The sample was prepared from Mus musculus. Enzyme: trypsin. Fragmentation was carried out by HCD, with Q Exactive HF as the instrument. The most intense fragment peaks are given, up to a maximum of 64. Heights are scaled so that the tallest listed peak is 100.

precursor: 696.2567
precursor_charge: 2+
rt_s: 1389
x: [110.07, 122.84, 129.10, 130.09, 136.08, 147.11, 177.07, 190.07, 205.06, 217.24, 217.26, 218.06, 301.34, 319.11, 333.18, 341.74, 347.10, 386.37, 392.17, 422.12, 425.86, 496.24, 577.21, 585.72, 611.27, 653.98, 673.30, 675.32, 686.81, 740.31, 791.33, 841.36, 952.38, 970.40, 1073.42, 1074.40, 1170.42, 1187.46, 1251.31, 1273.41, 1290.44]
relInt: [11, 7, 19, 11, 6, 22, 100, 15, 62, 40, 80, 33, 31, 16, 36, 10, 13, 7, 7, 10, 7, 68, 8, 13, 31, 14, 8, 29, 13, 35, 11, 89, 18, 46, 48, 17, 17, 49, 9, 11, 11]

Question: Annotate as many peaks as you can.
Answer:
147.11	y1
333.18	y3
496.24	y4
611.27	y5
740.31	y6
841.36	y7
970.40	y8
1073.42	y9
1187.46	y10
205.06	b2
319.11	b3
422.12	b4
129.10	y1-H2O
130.09	y1-NH3
952.38	y8-H2O
1170.42	y10-NH3
585.72	y10-NH3^2
177.07	a2
190.07	int(CN-CO)
218.06	int(CN)
347.10	int(NCE)
136.08	imm. Y

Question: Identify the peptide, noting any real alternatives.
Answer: TCNCETEDYGEK [99%]

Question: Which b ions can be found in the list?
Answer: b2, b3 and b4.